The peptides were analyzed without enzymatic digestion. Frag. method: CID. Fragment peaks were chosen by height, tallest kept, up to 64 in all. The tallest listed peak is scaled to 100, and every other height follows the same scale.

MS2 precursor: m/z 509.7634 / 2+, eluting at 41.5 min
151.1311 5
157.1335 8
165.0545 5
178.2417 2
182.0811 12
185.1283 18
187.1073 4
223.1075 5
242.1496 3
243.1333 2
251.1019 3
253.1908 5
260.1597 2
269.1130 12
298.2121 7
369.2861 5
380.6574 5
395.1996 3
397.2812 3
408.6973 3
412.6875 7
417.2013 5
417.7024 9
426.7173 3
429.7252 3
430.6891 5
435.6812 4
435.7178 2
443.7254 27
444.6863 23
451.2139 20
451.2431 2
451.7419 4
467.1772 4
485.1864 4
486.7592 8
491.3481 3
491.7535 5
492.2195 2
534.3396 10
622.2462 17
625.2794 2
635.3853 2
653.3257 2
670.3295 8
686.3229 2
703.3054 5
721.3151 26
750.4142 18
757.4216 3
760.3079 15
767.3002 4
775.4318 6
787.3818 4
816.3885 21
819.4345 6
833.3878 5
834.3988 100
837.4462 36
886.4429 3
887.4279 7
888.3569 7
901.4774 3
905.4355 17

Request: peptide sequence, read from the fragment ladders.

At charge 2+, a precursor m/z of 509.7634 gives a neutral mass of 1017.512 Da.

Stepping through the y ions from the C-terminus, beginning from water plus a proton (19.018):
y1 182.0811: +163.0633 = Y
y2 269.1130: +87.0319 = S
y4 485.1864: +216.0734 = possibly C + L/I, or D + T, or E + S
y5 622.2462: +137.0598 = H
y6 721.3151: +99.0689 = V
y7 834.3988: +113.0837 = L/I
y8 905.4355: +71.0367 = A
Last y -> MH+ (whole peptide): 113.08 = L/I

Starting from a proton (1.007), the b series reads from the N-terminus:
b2 185.1283: +184.1210 = possibly A + L/I
b3 298.2121: +113.0838 = L/I
b4 397.2812: +99.0691 = V
b5 534.3396: +137.0584 = H
b6 635.3853: +101.0457 = T
b7 750.4142: +115.0289 = D
b8 837.4462: +87.0320 = S
Gap between the last b ion and the whole peptide (MH+, less water): 163.06 = Y

The match is the peptide IALVHTDSY. Its calculated mass is 1017.513 Da. The steps do not tell L from I, so the letters chosen there are not shown by the ladders.

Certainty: very high, 99%
Fragment matches: y7 = 834.3988, b8 = 837.4462, y6 = 721.3151, y7-H2O = 816.3885, b2 = 185.1283, b7 = 750.4142, y8 = 905.4355, y5 = 622.2462, y2 = 269.1130, y1 = 182.0811, b5 = 534.3396, y7^2+ = 417.7024, a2 = 157.1335, b3 = 298.2121, y8-H2O = 887.4279, b8-H2O = 819.4345, y6-H2O = 703.3054, a4 = 369.2861, y4 = 485.1864, y4-H2O = 467.1772, y2-H2O = 251.1019, b4 = 397.2812, y7-H2O^2+ = 408.6973, b6 = 635.3853